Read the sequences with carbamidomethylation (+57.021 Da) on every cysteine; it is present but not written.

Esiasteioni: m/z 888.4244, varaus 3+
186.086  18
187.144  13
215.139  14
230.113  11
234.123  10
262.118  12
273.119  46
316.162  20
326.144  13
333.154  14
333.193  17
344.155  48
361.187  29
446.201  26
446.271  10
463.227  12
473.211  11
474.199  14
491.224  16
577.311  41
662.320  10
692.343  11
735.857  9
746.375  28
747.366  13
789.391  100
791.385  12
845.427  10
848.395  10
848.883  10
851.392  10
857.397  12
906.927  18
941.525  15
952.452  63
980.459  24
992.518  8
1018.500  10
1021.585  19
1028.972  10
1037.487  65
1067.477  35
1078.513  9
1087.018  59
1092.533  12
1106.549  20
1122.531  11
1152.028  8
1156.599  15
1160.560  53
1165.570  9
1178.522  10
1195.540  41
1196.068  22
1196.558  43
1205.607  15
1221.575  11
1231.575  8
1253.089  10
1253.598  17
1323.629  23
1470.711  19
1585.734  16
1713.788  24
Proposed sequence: SANAFVNFVQDFKQDYPDMITGR
Posterior probability: 0.99
Modified residues: none; Elemental formula: C119H175N31O37S; Monoisotopic mass: 2662.2486 Da; Error: +1.0 ppm; Residues the ladder does not order: S1-A2, T21-R23
Ions assigned:
  333.193 y3
  446.271 y4
  577.311 y5
  692.343 y6
  789.391 y7
  952.452 y8
  1067.477 y9
  1195.540 y10
  1323.629 y11
  662.320 y11++
  1470.711 y12
  735.857 y12++
  1585.734 y13
  1713.788 y14
  857.397 y14++
  906.927 y15++
  980.459 y16++
  1037.487 y17++
  1087.018 y18++
  1160.560 y19++
  1196.068 y20++
  1253.089 y21++
  273.119 b3
  344.155 b4
  491.224 b5
  851.392 b8
  1078.513 b10
  316.162 y3-NH3
  1178.522 y10-NH3
  848.395 y14-H2O++
  848.883 y14-NH3++
  1028.972 y17-NH3++
  1152.028 y19-NH3++
  326.144 b4-H2O
  473.211 b5-H2O
  474.199 b5-NH3
  463.227 a5
  186.086 int(AN)
  187.144 int(IT-CO)
  215.139 int(IT)
  234.123 int(NF-CO)
  262.118 int(NF)
  333.154 int(NAF)
  361.187 int(FVN)
  1253.598 y21++ M+1

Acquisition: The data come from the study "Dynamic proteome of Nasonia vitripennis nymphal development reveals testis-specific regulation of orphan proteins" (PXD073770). The sample originates from Nasonia vitripennis. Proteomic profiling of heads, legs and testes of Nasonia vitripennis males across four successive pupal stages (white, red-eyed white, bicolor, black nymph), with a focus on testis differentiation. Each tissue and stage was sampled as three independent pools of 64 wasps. The protease here was trypsin. Instrument of acquisition: Q Exactive HF.